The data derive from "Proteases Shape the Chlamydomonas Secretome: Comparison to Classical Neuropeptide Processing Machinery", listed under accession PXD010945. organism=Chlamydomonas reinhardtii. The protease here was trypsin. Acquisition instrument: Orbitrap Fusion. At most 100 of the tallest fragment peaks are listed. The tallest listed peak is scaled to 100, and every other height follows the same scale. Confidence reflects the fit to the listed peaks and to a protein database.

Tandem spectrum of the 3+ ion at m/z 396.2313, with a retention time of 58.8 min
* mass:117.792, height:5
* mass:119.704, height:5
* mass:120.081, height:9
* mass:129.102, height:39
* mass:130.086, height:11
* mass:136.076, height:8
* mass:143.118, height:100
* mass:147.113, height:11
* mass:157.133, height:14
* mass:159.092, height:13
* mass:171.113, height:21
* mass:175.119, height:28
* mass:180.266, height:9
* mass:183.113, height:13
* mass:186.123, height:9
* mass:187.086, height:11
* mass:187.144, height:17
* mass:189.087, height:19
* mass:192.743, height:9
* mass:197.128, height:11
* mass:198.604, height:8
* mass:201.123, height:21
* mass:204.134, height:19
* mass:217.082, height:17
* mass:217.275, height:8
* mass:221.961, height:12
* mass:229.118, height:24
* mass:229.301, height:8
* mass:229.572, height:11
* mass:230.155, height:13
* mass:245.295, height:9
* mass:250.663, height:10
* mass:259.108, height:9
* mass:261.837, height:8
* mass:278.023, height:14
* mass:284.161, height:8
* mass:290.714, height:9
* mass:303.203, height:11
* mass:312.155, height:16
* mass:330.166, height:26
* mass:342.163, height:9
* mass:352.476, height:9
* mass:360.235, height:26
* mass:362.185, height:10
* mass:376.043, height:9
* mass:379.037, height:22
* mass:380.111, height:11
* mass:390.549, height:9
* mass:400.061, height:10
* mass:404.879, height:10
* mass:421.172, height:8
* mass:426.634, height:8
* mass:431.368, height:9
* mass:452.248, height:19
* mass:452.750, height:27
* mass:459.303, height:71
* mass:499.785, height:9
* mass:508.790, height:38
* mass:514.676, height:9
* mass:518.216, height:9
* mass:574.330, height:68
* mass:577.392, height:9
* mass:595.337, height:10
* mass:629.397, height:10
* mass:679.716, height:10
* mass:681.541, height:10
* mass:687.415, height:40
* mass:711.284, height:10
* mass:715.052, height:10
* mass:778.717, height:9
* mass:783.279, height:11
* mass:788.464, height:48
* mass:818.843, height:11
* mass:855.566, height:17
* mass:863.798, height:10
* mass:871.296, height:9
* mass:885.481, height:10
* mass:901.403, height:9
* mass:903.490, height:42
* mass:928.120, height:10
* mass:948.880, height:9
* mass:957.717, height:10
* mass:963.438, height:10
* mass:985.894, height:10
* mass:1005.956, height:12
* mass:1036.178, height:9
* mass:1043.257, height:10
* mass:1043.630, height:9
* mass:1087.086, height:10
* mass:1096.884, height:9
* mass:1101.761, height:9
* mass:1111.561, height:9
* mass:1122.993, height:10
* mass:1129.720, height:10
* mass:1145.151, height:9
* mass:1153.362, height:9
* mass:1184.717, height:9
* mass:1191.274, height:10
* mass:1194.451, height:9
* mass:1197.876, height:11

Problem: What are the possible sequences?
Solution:
1. AVIDTLDVGKR [0.99]

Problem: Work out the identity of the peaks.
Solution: 175.119 -> y1; 360.235 -> y3; 459.303 -> y4; 230.155 -> y4++; 574.330 -> y5; 687.415 -> y6; 788.464 -> y7; 903.490 -> y8; 452.248 -> y8++; 508.790 -> y9++; 171.113 -> b2; 885.481 -> y8-H2O; 499.785 -> y9-H2O++; 143.118 -> a2; 312.155 -> int(IDT-H2O); 330.166 -> int(IDT)

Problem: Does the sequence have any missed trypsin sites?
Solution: 1 missed, following K10.